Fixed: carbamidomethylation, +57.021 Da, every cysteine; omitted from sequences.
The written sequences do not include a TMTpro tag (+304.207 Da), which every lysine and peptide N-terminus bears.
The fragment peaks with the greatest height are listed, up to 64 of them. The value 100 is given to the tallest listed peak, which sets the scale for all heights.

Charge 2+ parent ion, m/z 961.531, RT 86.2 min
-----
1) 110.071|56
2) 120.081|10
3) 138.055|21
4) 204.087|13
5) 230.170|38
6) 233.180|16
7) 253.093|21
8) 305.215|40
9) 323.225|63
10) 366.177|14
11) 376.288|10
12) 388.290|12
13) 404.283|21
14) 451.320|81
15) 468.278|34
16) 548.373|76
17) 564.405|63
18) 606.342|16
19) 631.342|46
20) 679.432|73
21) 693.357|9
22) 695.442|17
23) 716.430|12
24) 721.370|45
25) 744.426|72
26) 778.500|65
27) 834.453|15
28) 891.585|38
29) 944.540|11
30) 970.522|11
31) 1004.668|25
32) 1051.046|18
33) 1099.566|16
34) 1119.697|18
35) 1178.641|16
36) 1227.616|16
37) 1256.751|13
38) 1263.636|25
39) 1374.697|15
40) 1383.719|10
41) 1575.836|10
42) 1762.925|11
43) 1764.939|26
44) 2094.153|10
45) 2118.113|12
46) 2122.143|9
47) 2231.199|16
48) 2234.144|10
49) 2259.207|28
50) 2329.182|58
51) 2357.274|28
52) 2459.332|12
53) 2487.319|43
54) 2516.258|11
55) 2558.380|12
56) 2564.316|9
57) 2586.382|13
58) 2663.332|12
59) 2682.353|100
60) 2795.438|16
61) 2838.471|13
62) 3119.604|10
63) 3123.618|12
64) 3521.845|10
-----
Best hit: YYLPEEQFPK (confident)
Calculated monoisotopic mass: 1921.0482 Da
Cleavages seen: 8 of 9
Neutral mass: 1921.047 Da
Specificity: one end was not made by the enzyme
Residues whose order the peaks leave open: P4-E5
Fragment assignments:
immonium F 120.081
tag ion 305.215
y1 451.320
b1 468.278
y2 548.373
b2 631.342
y3 695.442
a3 716.430
b3 744.426
b5 970.522
b6 1099.566
y7 1178.641
b7 1227.616
b8 1374.697

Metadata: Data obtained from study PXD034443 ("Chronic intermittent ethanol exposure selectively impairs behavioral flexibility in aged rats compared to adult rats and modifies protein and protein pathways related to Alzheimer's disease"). In terms of species, the sample is from Rattus norvegicus. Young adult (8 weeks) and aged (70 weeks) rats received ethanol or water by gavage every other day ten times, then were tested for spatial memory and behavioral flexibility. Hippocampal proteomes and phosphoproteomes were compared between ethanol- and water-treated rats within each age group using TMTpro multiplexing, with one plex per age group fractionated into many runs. The sample was digested using trypsin. Instrument | Q Exactive HF.